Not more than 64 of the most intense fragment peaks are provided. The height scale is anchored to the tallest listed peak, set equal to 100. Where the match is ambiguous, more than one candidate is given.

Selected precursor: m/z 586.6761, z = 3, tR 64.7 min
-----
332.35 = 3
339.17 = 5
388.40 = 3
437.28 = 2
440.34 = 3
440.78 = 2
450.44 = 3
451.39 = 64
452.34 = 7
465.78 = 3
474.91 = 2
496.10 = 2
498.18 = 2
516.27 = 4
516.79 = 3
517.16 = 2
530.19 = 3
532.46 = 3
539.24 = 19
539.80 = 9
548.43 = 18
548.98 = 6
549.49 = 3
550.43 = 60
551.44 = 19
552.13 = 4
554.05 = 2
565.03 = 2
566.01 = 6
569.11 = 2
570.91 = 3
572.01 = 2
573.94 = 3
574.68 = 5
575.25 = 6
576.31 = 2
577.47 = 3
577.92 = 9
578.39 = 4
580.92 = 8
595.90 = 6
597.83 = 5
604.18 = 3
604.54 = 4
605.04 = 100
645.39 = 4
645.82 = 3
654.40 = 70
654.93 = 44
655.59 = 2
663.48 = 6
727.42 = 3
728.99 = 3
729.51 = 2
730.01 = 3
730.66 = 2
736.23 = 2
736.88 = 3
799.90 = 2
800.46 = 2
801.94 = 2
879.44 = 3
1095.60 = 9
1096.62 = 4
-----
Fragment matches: [(451.39, "y1"), (452.34, "y1 M+1"), (532.46, "y2-H2O"), (539.24, "b8-H2O^2"), (548.43, "b8^2"), (550.43, "y2"), (551.44, "y2 M+1"), (580.92, "precursor-H2O^3"), (605.04, "b9^2"), (654.40, "b10^2"), (663.48, "y3"), (1095.60, "b8"), (1096.62, "b8 M+1")]
Likeliest peptide: [TMTpro]-TLDSGTSEIVK[TMTpro] (0.90)
Mods: a TMTpro tag on the N-terminus and a TMTpro tag on K11
Formula: C64[13C]14H134N14[15N]4O26
Cleavages seen: 3 of 10
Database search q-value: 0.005
Source protein: ESF1 homolog (ESF1, Q9H501)
Position in protein: 187-197
Precursor neutral mass: 1757.006 Da

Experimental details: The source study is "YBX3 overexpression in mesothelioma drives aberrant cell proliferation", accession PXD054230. The material is from Homo sapiens. The digesting enzyme was trypsin. Recorded with CID fragmentation (instrument: Orbitrap Fusion Lumos). Fragment masses are of low resolution, good to about 0.5 m/z.